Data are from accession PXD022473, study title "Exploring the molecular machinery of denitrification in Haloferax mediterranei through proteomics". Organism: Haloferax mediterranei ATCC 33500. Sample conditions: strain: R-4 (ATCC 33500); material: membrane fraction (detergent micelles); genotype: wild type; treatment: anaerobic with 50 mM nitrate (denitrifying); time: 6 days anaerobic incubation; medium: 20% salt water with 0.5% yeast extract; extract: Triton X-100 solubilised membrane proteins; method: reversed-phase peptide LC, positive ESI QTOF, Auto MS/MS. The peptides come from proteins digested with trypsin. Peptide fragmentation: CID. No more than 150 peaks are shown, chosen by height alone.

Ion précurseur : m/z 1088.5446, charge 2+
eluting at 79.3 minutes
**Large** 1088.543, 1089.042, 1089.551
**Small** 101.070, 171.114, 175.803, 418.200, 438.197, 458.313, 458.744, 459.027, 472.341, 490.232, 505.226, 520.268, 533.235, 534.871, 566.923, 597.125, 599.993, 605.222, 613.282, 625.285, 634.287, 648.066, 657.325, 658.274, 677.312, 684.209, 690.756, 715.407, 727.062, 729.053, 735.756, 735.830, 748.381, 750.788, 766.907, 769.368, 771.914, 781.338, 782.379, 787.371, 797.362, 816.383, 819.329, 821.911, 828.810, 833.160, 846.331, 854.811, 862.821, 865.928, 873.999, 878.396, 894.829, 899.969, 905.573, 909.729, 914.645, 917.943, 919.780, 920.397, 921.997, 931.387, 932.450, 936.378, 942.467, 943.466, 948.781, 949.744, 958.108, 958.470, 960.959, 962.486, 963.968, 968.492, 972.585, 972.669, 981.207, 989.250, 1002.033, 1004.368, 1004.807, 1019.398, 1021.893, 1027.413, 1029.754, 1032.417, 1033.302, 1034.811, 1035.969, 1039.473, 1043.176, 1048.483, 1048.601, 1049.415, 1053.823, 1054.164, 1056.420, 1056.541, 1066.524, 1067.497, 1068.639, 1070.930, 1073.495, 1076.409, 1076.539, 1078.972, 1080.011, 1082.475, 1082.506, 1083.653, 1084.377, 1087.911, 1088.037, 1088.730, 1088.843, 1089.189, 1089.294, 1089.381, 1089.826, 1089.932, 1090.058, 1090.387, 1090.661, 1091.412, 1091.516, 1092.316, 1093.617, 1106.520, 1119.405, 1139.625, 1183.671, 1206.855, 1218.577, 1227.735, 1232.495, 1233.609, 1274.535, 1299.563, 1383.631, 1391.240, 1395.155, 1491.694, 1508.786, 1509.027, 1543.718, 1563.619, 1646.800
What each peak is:
b2	171.114
y3	418.200
y4	533.235
y5	634.287
b6	677.312
y16-NH3^2	865.928
b9-H2O	932.450
y8	943.466
precursor-NH3^2	1080.011
precursor^2	1088.543
precursor^2 M+1	1089.042
y10	1139.625
b12	1233.609
Proposed sequence: GIEEFTATTSPVPLVTDNER, fairly confident
Formula: C94H150N24O35; Calculated mass: 2175.0695 Da; Error: +2.3 ppm; Explained intensity: 43%; Bond coverage: 7 of 19; Source protein: DNA 3'-5' helicase (uvrD, I3R1K8); Protein positions: 538-557; Order taken from the database: G1-I2, E3-T6, A7-S10, P11-V12, P13-V15, N18-R20